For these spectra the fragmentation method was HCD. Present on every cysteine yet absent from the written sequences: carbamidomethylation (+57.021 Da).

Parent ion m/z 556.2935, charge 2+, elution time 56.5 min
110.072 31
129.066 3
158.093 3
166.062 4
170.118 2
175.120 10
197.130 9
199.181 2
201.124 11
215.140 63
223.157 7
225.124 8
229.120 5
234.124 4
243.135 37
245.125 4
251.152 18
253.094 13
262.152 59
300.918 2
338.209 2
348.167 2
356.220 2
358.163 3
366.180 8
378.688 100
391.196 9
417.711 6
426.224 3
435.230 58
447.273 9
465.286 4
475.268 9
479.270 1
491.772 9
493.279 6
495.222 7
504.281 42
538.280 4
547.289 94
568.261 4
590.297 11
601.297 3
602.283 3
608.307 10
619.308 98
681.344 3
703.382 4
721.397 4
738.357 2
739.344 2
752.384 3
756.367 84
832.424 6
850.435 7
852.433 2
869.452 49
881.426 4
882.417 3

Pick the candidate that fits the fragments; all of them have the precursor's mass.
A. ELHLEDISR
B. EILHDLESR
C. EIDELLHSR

Choice B, EILHDLESR. b and y ions matched: 9 for A, 16 for B and 8 for C.

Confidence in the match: firm, 99%
Matched peaks: 110.072 -> imm H, 158.093 -> y1-17, 175.120 -> y1, 201.124 -> int DL-28, 215.140 -> a2, 223.157 -> int LH-28, 225.124 -> b2-18, 229.120 -> int DL, 243.135 -> b2, 245.125 -> y2-17, 251.152 -> int LH, 253.094 -> int HD, 262.152 -> y2, 338.209 -> b3-18, 356.220 -> b3, 358.163 -> int DLE, 366.180 -> int LHD, 378.688 -> y6^2+, 391.196 -> y3, 426.224 -> y7-18^2+, 435.230 -> y7^2+, 465.286 -> a4, 475.268 -> b4-18, 491.772 -> y8^2+, 493.279 -> b4, 495.222 -> int HDLE, 504.281 -> y4, 547.289 -> precursor-18^2+, 590.297 -> b5-18, 601.297 -> y5-18, 602.283 -> y5-17, 608.307 -> b5, 619.308 -> y5, 703.382 -> b6-18, 721.397 -> b6, 738.357 -> y6-18, 739.344 -> y6-17, 756.367 -> y6, 832.424 -> b7-18, 850.435 -> b7, 852.433 -> y7-17, 869.452 -> y7